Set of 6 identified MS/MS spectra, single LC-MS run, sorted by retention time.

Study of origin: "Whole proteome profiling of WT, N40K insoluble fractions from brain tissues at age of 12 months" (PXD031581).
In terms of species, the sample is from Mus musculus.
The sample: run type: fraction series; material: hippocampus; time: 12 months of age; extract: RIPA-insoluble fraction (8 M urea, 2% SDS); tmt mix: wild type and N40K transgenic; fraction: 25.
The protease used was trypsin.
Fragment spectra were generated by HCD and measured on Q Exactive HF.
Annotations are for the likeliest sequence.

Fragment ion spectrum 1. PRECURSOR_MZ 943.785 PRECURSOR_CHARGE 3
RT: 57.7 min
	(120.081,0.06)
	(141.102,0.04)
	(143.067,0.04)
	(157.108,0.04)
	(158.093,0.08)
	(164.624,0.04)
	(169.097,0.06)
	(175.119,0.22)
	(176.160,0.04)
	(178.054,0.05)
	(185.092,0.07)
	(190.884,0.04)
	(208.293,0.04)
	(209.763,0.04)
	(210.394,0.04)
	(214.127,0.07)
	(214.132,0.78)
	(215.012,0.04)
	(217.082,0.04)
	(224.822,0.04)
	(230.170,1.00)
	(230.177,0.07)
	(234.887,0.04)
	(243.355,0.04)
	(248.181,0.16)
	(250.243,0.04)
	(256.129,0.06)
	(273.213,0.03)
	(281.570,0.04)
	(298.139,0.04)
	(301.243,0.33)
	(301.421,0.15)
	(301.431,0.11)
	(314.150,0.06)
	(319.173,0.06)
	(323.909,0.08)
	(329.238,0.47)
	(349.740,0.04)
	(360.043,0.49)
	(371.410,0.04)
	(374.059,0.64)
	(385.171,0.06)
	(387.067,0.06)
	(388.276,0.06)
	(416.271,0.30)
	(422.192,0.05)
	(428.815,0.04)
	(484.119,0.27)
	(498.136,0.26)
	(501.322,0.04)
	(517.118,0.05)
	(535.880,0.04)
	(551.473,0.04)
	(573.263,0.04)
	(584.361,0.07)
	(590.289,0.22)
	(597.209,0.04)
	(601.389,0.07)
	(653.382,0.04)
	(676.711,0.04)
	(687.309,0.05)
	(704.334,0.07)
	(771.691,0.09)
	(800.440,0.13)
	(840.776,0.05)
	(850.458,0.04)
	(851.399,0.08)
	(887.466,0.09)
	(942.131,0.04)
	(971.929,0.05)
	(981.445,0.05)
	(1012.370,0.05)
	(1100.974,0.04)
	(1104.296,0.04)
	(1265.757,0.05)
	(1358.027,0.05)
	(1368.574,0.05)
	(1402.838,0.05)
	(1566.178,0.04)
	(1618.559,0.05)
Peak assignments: 120.081 -> imm(F) | 157.108 -> y1-H2O | 158.093 -> y1-NH3 | 175.119 -> y1 | 230.170 -> tag ion | 256.129 -> int. SPA | 301.243 -> a1 | 319.173 -> y3 | 329.238 -> b1 | 385.171 -> int. PASE | 388.276 -> a2 | 416.271 -> b2 | 573.263 -> y6-NH3 | 584.361 -> b4 | 590.289 -> y6 | 653.382 -> b5-H2O | 687.309 -> y7-NH3 | 704.334 -> y7 | 800.440 -> b6 | 851.399 -> y8 | 887.466 -> b7
Top candidate: [TMT6plex]-VSPASESPFSEEESREFNPSSSGR at M+1
Est. probability: 0.90
Matched intensity: 40% | Residues the ladder does not order: P3-A4, S5-E6, P8-E16, P19-S21, S22-G23

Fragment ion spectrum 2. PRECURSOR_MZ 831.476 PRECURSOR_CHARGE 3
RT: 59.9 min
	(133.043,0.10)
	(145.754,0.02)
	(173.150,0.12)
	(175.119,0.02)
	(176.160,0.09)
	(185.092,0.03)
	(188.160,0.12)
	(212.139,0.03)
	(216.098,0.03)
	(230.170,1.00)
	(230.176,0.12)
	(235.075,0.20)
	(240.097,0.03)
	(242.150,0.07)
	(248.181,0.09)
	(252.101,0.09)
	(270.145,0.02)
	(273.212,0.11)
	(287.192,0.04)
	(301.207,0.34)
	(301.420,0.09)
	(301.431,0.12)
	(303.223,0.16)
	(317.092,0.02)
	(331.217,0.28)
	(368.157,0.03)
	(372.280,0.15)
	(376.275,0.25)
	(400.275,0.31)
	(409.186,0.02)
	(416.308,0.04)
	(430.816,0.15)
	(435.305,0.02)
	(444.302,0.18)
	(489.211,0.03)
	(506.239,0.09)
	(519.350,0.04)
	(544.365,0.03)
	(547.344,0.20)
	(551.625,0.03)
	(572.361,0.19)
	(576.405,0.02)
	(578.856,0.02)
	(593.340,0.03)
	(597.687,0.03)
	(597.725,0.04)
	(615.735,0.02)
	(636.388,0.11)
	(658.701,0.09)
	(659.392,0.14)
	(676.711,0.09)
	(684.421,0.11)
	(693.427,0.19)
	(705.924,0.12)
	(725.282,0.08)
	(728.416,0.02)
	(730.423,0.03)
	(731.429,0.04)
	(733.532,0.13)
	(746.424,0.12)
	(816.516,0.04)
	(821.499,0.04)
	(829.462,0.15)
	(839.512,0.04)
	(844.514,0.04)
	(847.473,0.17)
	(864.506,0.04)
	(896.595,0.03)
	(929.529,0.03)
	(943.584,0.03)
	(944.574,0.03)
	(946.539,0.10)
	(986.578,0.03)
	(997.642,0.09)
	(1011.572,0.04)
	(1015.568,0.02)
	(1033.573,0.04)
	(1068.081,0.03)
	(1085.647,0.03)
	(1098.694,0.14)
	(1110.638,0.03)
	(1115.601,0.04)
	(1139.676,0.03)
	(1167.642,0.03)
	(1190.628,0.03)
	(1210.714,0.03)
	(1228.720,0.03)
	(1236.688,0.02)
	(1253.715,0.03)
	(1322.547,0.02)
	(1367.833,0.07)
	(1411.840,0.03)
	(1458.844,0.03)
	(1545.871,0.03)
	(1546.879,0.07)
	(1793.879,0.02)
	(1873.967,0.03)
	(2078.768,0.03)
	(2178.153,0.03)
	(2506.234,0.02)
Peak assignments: 133.043 -> imm(C(cam)) | 230.170 -> tag ion | 303.223 -> a1 | 331.217 -> b1 | 376.275 -> y1 | 416.308 -> a2 | 444.302 -> b2 | 544.365 -> a3 | 572.361 -> b3 | 659.392 -> b4 | 728.416 -> b5-H2O | 733.532 -> y2 | 746.424 -> b5 | 829.462 -> b6-H2O | 847.473 -> b6 | 896.595 -> y3 | 946.539 -> b7 | 997.642 -> y4 | 1015.568 -> b8-H2O | 1033.573 -> b8 | 1098.694 -> y5 | 1458.844 -> y8 | 1545.871 -> y9 | 1546.879 -> y9 M+1
Top candidate: [TMT6plex]-TIQSSTVSSC[Carbamidomethyl]ITTYK[TMT6plex]K[TMT6plex] at M+1
Est. probability: 0.99
Matched intensity: 42% | Residues the ladder does not order: S9-I11

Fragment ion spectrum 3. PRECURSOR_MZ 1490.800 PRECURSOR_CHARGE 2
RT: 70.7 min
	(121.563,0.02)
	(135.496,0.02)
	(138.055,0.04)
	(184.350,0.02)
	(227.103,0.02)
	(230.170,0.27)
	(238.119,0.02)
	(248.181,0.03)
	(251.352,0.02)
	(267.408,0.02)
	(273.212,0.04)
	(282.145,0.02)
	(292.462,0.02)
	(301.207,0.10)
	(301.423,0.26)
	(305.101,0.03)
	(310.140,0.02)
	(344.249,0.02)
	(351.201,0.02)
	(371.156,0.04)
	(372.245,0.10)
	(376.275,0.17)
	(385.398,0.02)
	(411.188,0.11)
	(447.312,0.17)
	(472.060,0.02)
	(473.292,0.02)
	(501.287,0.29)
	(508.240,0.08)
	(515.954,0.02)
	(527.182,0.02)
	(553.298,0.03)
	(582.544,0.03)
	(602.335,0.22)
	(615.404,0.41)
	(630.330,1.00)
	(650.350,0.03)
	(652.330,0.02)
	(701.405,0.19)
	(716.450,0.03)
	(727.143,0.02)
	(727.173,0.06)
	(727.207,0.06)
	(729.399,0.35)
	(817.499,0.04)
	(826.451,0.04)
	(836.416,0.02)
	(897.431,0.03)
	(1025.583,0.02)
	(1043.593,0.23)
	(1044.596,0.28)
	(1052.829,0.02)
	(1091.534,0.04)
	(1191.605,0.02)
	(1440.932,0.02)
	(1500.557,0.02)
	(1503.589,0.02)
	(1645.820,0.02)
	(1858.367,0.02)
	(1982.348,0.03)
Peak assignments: 227.103 -> int. PE | 230.170 -> tag ion | 273.212 -> a1 | 282.145 -> int. PPS | 301.207 -> b1 | 344.249 -> a2 | 371.156 -> int. PSEG | 372.245 -> b2 | 376.275 -> y1 | 411.188 -> int. PPSE | 447.312 -> y2 | 473.292 -> a3 | 501.287 -> b3 | 508.240 -> int. PPPSE | 602.335 -> a4 | 615.404 -> y4 | 630.330 -> b4 | 701.405 -> a5 | 716.450 -> y5 | 729.399 -> b5 | 817.499 -> y6 | 826.451 -> b6 | 1025.583 -> y8-H2O | 1043.593 -> y8 | 1044.596 -> y8 M+1
Top candidate: [TMT6plex]-AAEEVPPPSEGLASTATVPETTPAAK[TMT6plex] at M+1
Est. probability: 0.90
Matched intensity: 79% | Residues the ladder does not order: P7-V18, P19-E20, P23-A24

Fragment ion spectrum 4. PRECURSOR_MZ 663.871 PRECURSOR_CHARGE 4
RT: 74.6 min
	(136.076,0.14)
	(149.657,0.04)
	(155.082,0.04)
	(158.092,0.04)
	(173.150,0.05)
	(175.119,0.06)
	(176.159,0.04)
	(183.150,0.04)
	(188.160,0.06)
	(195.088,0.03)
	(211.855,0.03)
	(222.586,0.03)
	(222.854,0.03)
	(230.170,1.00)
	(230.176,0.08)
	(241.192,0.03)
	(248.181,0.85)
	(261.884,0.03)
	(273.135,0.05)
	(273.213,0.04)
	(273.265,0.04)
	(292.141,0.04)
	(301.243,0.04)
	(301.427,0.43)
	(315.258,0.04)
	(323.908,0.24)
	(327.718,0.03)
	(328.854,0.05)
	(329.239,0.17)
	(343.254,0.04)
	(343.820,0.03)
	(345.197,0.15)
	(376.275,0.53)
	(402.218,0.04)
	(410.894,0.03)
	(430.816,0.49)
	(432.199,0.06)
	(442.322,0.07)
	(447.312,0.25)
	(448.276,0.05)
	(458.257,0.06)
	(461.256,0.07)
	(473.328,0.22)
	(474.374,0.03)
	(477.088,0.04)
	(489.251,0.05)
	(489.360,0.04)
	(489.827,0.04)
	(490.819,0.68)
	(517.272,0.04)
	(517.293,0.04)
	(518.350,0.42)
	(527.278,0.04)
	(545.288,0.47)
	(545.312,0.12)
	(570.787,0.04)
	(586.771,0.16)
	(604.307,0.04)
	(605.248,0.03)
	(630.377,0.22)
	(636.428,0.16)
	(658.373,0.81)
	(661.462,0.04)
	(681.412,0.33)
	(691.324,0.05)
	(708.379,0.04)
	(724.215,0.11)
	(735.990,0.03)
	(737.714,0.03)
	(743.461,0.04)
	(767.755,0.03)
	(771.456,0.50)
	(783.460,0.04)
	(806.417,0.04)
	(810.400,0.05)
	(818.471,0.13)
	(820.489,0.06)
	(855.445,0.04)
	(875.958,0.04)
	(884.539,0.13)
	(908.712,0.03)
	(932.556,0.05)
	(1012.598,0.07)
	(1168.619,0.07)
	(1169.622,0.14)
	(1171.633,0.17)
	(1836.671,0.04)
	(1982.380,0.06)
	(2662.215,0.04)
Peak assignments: 136.076 -> imm(Y) | 230.170 -> tag ion | 292.141 -> int. PGH | 376.275 -> y1 | 447.312 -> y2 | 458.257 -> b3 | 517.293 -> a4 | 518.350 -> y3 | 527.278 -> b4-H2O | 545.288 -> b4 | 630.377 -> a5 | 658.373 -> b5 | 681.412 -> y4 | 743.461 -> a6 | 771.456 -> b6 | 818.471 -> y5 | 884.539 -> b7 | 1012.598 -> b8
Top candidate: [TMT6plex]-NGGSLLIQGPGHC[Carbamidomethyl]SLLHYAAK[TMT6plex] at M+1
Est. probability: 0.99
Matched intensity: 44% | Residues the ladder does not order: N1-G3, G9-L16

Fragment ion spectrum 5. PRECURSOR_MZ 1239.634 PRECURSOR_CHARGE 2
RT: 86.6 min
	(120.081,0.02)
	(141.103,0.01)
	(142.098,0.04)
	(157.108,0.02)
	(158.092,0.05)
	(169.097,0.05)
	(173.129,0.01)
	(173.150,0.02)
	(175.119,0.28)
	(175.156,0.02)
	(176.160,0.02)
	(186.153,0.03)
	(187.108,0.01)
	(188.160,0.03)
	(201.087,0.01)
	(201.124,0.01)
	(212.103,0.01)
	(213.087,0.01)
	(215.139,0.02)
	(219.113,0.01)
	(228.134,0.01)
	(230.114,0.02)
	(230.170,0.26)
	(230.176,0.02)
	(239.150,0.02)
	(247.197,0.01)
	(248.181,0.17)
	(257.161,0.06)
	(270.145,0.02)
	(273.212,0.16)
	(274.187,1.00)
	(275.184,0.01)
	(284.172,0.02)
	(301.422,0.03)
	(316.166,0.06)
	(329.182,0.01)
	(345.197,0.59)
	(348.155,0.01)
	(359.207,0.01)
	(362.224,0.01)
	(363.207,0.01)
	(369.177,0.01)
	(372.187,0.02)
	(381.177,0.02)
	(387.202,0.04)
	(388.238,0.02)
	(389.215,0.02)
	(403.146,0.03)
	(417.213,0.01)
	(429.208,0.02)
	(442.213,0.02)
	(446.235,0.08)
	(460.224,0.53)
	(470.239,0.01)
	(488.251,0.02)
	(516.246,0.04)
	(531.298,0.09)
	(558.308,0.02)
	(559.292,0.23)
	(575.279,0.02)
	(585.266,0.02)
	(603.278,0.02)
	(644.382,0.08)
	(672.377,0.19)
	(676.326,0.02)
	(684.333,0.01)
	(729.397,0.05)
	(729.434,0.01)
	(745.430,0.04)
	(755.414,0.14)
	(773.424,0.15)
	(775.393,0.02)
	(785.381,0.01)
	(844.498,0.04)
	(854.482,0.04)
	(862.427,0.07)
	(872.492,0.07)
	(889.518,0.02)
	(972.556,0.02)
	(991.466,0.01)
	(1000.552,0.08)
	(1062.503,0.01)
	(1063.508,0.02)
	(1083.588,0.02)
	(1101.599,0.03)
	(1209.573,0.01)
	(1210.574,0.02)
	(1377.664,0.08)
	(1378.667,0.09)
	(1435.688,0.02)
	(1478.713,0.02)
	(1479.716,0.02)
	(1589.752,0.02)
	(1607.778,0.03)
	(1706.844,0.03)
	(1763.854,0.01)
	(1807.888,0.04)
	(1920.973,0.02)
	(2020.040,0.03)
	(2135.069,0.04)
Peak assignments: 120.081 -> imm(F) | 141.103 -> int. PA-CO | 157.108 -> y1-H2O | 158.092 -> y1-NH3 | 169.097 -> int. PA | 173.129 -> int. TV-CO | 175.119 -> y1 | 187.108 -> int. SV | 201.087 -> int. AE | 201.124 -> int. TV | 212.103 -> int. QT-H2O | 215.139 -> int. IT | 219.113 -> int. AF | 228.134 -> int. VQ | 230.114 -> int. QT | 230.170 -> tag ion | 257.161 -> y2-NH3 | 270.145 -> int. TPA | 274.187 -> y2 | 316.166 -> int. PAF | 329.182 -> int. TVQ | 345.197 -> b1 | 348.155 -> int. FAE | 372.187 -> y3-NH3 | 387.202 -> int. PAFA | 389.215 -> y3 | 403.146 -> int. TEGD | 417.213 -> int. TPAF | 429.208 -> y4-NH3 | 442.213 -> b2-H2O | 446.235 -> y4 | 460.224 -> b2 | 516.246 -> int. PAFAE | 531.298 -> a3 | 559.292 -> b3 | 575.279 -> y5 | 603.278 -> int. PAFAES | 644.382 -> a4 | 672.377 -> b4 | 676.326 -> y6 | 745.430 -> a5 | 755.414 -> b5-H2O | 773.424 -> b5 | 775.393 -> y7 | 844.498 -> a6 | 854.482 -> b6-H2O | 862.427 -> y8 | 872.492 -> b6 | 972.556 -> a7 | 991.466 -> y9 | 1000.552 -> b7 | 1062.503 -> y10 | 1083.588 -> b8-H2O | 1101.599 -> b8 | 1209.573 -> y11 | 1210.574 -> y11 M+1 | 1377.664 -> y13 | 1378.667 -> y13 M+1 | 1478.713 -> y14 | 1479.716 -> y14 M+1 | 1589.752 -> y15-NH3
Top candidate: [TMT6plex]-N[Deamidated]DVITVQTPAFAESVTEGDVR
Est. probability: 0.99
Matched intensity: 82% | Residues the ladder does not order: P9-A10

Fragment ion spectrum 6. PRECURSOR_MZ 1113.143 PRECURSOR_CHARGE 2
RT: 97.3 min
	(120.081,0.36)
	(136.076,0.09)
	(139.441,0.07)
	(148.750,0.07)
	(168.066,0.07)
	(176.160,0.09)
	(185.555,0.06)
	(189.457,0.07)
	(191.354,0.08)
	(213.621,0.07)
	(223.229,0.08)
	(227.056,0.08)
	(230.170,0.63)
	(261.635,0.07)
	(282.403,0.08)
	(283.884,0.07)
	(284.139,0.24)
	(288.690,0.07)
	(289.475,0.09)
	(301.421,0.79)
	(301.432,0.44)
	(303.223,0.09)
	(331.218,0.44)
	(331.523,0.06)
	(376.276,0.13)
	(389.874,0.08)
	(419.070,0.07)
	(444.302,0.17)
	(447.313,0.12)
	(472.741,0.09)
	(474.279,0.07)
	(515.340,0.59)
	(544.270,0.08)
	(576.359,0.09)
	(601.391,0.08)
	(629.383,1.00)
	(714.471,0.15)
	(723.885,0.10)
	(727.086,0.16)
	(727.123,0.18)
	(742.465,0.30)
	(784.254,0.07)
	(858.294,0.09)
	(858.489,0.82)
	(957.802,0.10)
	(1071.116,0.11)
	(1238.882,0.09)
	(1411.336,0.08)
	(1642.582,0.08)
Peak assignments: 230.170 -> tag ion | 284.139 -> int. PW | 303.223 -> a1 | 331.218 -> b1 | 376.276 -> y1 | 444.302 -> b2 | 447.313 -> y2 | 515.340 -> b3 | 576.359 -> y3 | 601.391 -> a4 | 629.383 -> b4 | 714.471 -> a5 | 742.465 -> b5 | 858.489 -> y6
Top candidate: [TMT6plex]-TLANLPWIVEPGQEAK[TMT6plex] at M+1
Est. probability: 0.99
Matched intensity: 53% | Residues the ladder does not order: P6-E10, P11-Q13